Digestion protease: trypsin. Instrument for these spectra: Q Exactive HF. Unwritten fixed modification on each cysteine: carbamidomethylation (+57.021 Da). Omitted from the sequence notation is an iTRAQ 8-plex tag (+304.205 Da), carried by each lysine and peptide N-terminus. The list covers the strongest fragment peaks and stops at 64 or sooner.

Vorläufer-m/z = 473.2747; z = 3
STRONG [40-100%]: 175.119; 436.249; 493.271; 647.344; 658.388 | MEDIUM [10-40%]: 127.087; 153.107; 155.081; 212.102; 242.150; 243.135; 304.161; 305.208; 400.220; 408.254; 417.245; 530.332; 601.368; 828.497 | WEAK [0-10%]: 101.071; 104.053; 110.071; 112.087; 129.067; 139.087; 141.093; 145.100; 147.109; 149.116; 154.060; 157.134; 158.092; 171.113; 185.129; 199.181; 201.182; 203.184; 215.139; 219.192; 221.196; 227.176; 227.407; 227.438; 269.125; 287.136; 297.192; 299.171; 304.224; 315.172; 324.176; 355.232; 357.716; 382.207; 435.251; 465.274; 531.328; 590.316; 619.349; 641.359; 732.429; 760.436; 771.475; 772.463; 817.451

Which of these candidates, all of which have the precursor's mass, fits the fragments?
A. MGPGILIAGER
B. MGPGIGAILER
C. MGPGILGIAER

Answer: B
Match counts for b and y ions: 10 for A, 14 for B and 10 for C.

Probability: 0.99
Peak identities: int(GA-CO) at 101.071 | imm(M) at 104.053 | imm(R-NH3) at 112.087 | int(GP-CO) at 127.087 | int(GA) at 129.067 | int(GP) at 155.081 | int(AI-CO) at 157.134 | y1-NH3 at 158.092 | int(GI) at 171.113 | y1 at 175.119 | int(AI) at 185.129 | int(IL-CO) at 199.181 | int(GPG) at 212.102 | int(LE-CO) at 215.139 | int(IL) at 227.176 | int(IGA) at 242.150 | int(LE) at 243.135 | y2-NH3 at 287.136 | int(GIGA) at 299.171 | y2 at 304.161 | int(IGAI) at 355.232 | y3-NH3 at 400.220 | a1 at 408.254 | y3 at 417.245 | b1 at 436.249 | a2 at 465.274 | b2 at 493.271 | y4 at 530.332 | b3 at 590.316 | y5 at 601.368 | y6-NH3 at 641.359 | b4 at 647.344 | y6 at 658.388 | b5 at 760.436 | y7 at 771.475 | b6 at 817.451 | y8 at 828.497